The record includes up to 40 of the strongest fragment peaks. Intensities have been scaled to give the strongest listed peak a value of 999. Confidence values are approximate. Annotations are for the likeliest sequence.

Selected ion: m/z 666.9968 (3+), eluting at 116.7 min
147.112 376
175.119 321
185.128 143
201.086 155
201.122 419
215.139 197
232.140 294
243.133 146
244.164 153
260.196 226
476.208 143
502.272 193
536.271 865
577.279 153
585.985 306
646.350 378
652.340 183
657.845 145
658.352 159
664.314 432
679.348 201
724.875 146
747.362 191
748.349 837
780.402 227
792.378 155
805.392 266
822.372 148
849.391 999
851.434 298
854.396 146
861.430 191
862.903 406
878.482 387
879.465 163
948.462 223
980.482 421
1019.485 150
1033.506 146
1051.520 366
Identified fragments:
849.391	y8
664.314	y6
980.482	b9
147.112	y1
1051.520	b10
851.434	b8
780.402	b7
260.196	y2
948.462	y9
652.340	b6
792.378	y7
577.279	y5
1019.485	y10
1033.506	b10-H2O
Match: TPGPWLQAEAVGQSSDDIK
Chance of being right: 99%
Alternatives: -
Mods: none; Calculated mass: 1997.9694 Da; Backbone bonds with an ion: 11 of 18; Protein match: WAS/WASL interacting protein family member 3 (WIPF3, A0A1D5RB54); Residues: 453-471; Species: Macaca mulatta; Observed mass: 1997.969 Da; Residues the ladder does not order: T1-L6, S15-D17

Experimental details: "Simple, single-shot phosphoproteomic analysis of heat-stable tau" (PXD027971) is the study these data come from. The study's record names Macaca mulatta and Rattus norvegicus. Conditions of this sample: material: dorsolateral prefrontal cortex; time: 19.5 years of age; age group: aged, low tau phosphorylation; extract: heat-stable fraction, total lysate (unenriched). The protein sample was treated with trypsin for digestion. The data come from Q Exactive.